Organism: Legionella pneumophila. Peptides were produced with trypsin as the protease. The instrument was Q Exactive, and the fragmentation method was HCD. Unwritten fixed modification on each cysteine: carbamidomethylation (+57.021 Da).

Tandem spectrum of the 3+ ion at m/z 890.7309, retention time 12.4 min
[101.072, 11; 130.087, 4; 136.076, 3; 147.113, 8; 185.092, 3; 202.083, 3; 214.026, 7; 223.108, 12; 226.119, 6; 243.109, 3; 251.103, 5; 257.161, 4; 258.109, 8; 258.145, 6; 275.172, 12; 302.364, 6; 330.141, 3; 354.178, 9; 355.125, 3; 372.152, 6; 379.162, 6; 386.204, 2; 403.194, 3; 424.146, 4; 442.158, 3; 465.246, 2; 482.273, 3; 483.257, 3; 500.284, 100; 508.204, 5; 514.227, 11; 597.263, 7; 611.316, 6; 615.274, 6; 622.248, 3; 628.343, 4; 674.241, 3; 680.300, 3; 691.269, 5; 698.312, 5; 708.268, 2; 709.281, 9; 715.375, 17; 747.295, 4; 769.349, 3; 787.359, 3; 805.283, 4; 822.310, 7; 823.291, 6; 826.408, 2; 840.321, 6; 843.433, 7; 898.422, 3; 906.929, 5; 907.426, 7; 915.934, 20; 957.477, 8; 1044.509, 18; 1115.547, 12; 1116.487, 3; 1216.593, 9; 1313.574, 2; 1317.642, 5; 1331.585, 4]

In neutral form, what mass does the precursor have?
The value is 2669.171 Da, the product of (m/z − 1.00728) and 3.

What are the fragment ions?
imm(Q)	101.07
y1-NH3	130.09
imm(Y)	136.08
y1	147.11
PS internal	185.09
NS internal	202.08
a2	223.11
QP internal	226.12
NQ internal	243.11
b2	251.10
y2-H2O	257.16
QE internal	258.11
y2-NH3	258.15
y2	275.17
SNQ internal	330.14
QPQ internal	354.18
QEN internal	372.15
b3	379.16
y3-NH3	386.20
y4-H2O	482.27
y4-NH3	483.26
y4	500.28
b4	508.20
PSSGGQ internal	514.23
y5-NH3	611.32
b5	622.25
y5	628.34
b6-H2O	691.27
b6	709.28
y6	715.38
b7-H2O	822.31
b7-NH3	823.29
y7-NH3	826.41
b7	840.32
y7	843.43
y18-H2O²⁺	906.93
y18-NH3²⁺	907.43
y18²⁺	915.93
y8	957.48
y9	1044.51
y10	1115.55
y11	1216.59
y12	1317.64

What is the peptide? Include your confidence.
SYQENSMPSSGGQTTASNQSQPQQK, 99%

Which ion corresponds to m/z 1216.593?
The peak at m/z 1216.593 is the ion y11, which here means the last 11 residues (TASNQSQPQQK), charge 1+.